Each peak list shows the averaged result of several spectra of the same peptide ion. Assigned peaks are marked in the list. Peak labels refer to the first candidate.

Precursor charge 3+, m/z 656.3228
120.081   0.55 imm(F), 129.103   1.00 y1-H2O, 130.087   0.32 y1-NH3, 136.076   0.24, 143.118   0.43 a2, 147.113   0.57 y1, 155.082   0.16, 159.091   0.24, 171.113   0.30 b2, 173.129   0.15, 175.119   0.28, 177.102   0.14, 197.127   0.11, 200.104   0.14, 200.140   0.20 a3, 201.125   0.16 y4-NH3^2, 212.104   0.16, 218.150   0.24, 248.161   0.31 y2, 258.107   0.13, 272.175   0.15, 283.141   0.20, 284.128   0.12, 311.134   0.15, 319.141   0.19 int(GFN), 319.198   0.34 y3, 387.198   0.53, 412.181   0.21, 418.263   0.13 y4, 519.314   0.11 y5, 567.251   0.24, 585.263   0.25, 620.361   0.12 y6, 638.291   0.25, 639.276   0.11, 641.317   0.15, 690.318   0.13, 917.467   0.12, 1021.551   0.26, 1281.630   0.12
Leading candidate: AVGFNIQLNDC(+57.02)DTTVATK
Conf.: very likely, 90%
Runners-up: n/a
Molecular formula: C83H135N23O30S

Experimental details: Sample origin: Escherichia coli. Fragmentation method: HCD.